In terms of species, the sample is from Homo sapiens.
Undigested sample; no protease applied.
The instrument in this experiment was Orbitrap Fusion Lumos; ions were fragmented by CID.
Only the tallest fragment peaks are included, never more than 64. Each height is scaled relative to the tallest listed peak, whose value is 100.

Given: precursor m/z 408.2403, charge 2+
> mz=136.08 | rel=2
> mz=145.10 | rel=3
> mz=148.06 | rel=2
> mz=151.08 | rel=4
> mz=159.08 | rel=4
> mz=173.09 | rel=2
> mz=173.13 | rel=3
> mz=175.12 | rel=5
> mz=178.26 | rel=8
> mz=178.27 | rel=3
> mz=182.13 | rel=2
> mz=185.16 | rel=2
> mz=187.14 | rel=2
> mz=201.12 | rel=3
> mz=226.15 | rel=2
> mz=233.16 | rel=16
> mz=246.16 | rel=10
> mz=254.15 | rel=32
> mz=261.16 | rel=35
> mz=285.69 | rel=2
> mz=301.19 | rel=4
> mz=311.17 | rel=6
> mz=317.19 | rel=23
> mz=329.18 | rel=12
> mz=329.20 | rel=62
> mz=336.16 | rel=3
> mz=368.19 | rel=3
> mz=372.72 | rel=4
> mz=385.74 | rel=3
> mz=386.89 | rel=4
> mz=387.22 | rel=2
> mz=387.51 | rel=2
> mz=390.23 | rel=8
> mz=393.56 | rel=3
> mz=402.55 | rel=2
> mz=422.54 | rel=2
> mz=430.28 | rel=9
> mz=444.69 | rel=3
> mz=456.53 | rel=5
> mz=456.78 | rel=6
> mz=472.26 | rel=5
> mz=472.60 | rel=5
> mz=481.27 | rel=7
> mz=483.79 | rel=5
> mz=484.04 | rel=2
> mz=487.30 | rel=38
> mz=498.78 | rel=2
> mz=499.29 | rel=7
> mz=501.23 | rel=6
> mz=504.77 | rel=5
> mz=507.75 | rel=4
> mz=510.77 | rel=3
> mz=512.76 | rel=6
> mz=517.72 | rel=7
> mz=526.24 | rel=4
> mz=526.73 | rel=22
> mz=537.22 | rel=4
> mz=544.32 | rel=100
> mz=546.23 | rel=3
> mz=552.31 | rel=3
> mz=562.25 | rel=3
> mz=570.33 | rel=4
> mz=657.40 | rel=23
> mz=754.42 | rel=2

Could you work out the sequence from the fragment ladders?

The 2+ precursor at m/z 408.2403 corresponds to a neutral mass of 814.466 Da.

y ladder as read from the C-terminus, with water plus a proton (19.018) as the base:
y1 175.12: +156.10 = R
y2 246.16: +71.04 = A
y3 317.19: +71.03 = A
y4 430.28: +113.09 = L/I
y5 487.30: +57.02 = G
y6 544.32: +57.02 = G
y7 657.40: +113.08 = L/I
From the last y ion to the intact peptide (MH+): 158.07 = tentatively A + S, or G + T, order unknown

b-ion ladder, read starting at the N-terminus, from a single proton (1.007):
b2 159.08: +158.07 = tentatively A + S, or G + T, order unknown
b4 329.18: +170.10 = tentatively A + V, or G + L/I, order unknown
b6 499.29: +170.11 = tentatively A + V, or G + L/I, order unknown
b7 570.33: +71.04 = A
What remains between the final b ion and the whole peptide (MH+, less water)? 227.13 = tentatively A + R, or L/I + N, or Q + V, order unknown

Combined: {158.07}LGGLAAR. These steps give only the mass of each gap. L stands for leucine or isoleucine, which have the same mass.

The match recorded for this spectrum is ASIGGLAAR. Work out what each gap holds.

AS weighs 158.069, for the gap of 158.07.
Its calculated mass is 814.466 Da, and the precursor gives 814.466.

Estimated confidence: 99%
Peak identities:
- 159.08: b2
- 173.13: internal SI-CO
- 175.12: y1
- 201.12: internal SI
- 246.16: y2
- 254.15: b3-H2O
- 301.19: a4
- 311.17: b4-H2O
- 317.19: y3
- 329.18: b4
- 329.20: y7²⁺
- 368.19: b5-H2O
- 372.72: y8²⁺
- 430.28: y4
- 481.27: b6-H2O
- 487.30: y5
- 499.29: b6
- 544.32: y6
- 552.31: b7-H2O
- 570.33: b7
- 657.40: y7